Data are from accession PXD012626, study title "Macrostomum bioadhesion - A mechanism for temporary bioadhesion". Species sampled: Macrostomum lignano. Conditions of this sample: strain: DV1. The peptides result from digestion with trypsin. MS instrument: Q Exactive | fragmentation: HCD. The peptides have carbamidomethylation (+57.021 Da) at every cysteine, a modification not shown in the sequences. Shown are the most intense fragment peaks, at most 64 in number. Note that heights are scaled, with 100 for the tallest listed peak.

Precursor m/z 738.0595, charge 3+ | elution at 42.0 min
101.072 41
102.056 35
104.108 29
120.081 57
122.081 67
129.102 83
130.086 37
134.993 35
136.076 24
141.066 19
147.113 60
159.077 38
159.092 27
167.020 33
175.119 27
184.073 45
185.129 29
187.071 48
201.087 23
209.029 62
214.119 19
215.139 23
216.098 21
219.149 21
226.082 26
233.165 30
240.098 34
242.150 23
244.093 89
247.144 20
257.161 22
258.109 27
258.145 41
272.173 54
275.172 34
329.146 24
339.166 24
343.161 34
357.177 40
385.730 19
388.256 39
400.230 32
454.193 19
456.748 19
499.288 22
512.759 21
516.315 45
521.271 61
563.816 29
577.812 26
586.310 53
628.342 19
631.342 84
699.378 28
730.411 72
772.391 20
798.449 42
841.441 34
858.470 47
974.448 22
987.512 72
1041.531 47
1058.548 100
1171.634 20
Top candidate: KKQQDAVNELAEQVDQLQK
ID confidence: 0.99
Error: +3.2 ppm
Explained intensity: 67%
Backbone bonds with an ion: 16 of 18
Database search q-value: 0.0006
Precursor neutral mass: 2211.157 Da
Ions assigned:
- 147.113: y1
- 275.172: y2
- 388.256: y3
- 516.315: y4
- 631.342: y5
- 730.411: y6
- 858.470: y7
- 987.512: y8
- 1058.548: y9
- 1171.634: y10
- 129.102: b2^2
- 257.161: b4^2
- 628.342: b5
- 699.378: b6
- 798.449: b7
- 456.748: b8^2
- 1041.531: b9
- 521.271: b9^2
- 577.812: b10^2
- 130.086: y1-NH3
- 258.145: y2-NH3
- 499.288: y4-NH3
- 841.441: y7-NH3
- 512.759: b9-NH3^2
- 159.077: internal DA-CO
- 185.129: internal LA
- 187.071: internal DA
- 201.087: internal AE
- 214.119: internal VN
- 216.098: internal QD-CO
- 240.098: internal EQ-H2O
- 242.150: internal QL
- 244.093: internal QD
- 258.109: internal EQ
- 329.146: internal AEQ
- 339.166: internal NEL-H2O
- 343.161: internal VNE
- 357.177: internal NEL
- 101.072: immonium Q
- 102.056: immonium E